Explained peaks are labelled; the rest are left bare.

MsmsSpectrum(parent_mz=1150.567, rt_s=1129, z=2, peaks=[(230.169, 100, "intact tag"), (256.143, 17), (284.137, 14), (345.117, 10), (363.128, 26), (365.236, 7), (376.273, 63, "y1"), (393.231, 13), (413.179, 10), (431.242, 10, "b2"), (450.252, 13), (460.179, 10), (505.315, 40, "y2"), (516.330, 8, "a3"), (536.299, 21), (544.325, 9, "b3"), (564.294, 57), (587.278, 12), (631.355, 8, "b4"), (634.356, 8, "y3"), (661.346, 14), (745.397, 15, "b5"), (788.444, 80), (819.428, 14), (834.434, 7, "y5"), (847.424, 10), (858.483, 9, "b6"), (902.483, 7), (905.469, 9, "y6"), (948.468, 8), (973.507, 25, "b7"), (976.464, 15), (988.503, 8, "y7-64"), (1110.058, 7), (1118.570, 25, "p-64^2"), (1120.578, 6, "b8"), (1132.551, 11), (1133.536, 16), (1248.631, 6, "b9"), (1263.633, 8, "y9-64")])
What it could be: {"(+229.16)-SNLSNIDFQM(+15.99)AAEEEK(+229.16)": "99%"}
Modifications: a TMT 6/10/11-plex tag on the N-terminus, oxidation on M10 and a TMT 6/10/11-plex tag on K16 | Formula: C92[13C]8H160N22[15N]2O35S | Calculated monoisotopic mass: 2299.1408 Da | Matched intensity: 48% | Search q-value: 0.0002 | Neutral mass: 2299.119 Da

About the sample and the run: Protein digestion was performed with trypsin. Ions fragmented via HCD.